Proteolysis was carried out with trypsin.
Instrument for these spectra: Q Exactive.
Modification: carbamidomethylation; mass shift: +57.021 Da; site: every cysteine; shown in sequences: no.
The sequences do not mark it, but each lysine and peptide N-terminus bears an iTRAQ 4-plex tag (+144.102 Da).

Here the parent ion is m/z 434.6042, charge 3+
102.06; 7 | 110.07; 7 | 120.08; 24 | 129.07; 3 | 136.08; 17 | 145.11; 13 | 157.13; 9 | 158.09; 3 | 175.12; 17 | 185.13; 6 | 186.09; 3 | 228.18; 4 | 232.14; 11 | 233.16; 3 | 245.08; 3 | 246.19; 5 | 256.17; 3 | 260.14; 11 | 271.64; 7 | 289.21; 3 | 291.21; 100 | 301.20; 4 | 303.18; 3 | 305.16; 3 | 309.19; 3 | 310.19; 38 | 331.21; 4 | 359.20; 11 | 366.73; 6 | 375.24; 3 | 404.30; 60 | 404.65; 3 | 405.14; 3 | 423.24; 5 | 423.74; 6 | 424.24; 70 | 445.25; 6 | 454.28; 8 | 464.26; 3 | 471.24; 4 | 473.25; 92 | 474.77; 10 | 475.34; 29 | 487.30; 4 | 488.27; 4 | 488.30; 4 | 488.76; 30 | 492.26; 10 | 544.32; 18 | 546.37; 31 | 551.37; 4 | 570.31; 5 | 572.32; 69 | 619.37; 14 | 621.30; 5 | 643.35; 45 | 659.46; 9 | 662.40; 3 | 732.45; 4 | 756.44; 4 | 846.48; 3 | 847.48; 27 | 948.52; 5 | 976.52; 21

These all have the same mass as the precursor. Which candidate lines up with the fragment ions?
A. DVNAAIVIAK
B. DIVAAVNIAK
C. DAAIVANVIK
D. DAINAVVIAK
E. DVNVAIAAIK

E, i.e. DVNVAIAAIK. Matched fragment ions of the b and y series: 5 for A, 3 for B, 3 for C, 3 for D and 11 for E.

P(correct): 0.99
Peak labels: 145.11 [whole tag]; 157.13 [AI-CO internal]; 185.13 [AI internal]; 232.14 [a1]; 256.17 [AIA internal]; 260.14 [b1]; 291.21 [y1]; 331.21 [a2]; 359.20 [b2]; 404.30 [y2]; 445.25 [a3]; 473.25 [b3]; 475.34 [y3]; 544.32 [a4]; 546.37 [y4]; 572.32 [b4]; 643.35 [b5]; 659.46 [y5]; 756.44 [b6]